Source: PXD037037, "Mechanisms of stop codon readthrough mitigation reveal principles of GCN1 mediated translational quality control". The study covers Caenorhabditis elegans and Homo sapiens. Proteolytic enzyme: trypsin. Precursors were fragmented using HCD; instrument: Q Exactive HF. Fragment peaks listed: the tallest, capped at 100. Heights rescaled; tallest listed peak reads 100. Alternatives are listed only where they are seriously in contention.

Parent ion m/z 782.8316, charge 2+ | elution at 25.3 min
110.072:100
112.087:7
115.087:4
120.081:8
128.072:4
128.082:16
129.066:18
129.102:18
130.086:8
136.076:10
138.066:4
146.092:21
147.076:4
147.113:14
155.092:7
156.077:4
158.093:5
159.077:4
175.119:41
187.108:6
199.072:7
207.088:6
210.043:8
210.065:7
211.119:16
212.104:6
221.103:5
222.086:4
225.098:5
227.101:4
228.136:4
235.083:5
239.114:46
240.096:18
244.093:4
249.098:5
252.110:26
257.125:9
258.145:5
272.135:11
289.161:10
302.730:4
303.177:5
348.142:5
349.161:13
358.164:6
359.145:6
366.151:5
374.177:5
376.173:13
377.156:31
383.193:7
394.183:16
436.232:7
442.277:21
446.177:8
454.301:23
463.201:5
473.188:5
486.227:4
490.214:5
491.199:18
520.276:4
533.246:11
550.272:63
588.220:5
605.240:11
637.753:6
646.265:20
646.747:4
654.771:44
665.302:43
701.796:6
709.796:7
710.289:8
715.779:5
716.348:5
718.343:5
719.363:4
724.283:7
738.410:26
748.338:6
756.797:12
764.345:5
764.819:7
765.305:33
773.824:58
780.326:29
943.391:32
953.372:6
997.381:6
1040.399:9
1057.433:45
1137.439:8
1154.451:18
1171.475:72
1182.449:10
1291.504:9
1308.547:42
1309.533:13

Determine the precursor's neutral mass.
1563.649 Da, found by subtracting 1.00728 from the m/z and multiplying the difference by 2.

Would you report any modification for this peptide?
No, none to report.

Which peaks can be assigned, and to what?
[(110.072, "imm H"), (1171.475, "y9"), (550.272, "y4"), (773.824, "p-H2O++"), (239.114, "b2-H2O"), (1057.433, "y8"), (654.771, "y10++"), (665.302, "y5"), (1308.547, "y10"), (175.119, "y1"), (943.391, "y7"), (377.156, "b3-NH3"), (780.326, "y6"), (252.110, "int HN"), (646.265, "y10-NH3++"), (1154.451, "y9-NH3"), (491.199, "b4-NH3"), (240.096, "b2-NH3"), (394.183, "b3"), (376.173, "b3-H2O"), (605.240, "b5-NH3"), (272.135, "y2-NH3"), (533.246, "y4-NH3"), (136.076, "imm Y"), (289.161, "y2"), (257.125, "b2"), (1291.504, "y10-NH3"), (1040.399, "y8-NH3"), (120.081, "imm F"), (710.289, "y11-NH3++"), (112.087, "imm R-NH3"), (436.232, "y3"), (709.796, "y11-H2O++"), (997.381, "b8-H2O"), (158.093, "y1-NH3"), (366.151, "int HNN"), (490.214, "b4-H2O")]

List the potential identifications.
QQHNNYDDNFNR
Confidence: 99%
Other candidates: none

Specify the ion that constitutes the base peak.
That peak, m/z 110.072, is imm H: the immonium ion of histidine.

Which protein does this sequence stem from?
Protein pat-12 (pat-12, Q95QA6, Caenorhabditis elegans), residues 440 to 451.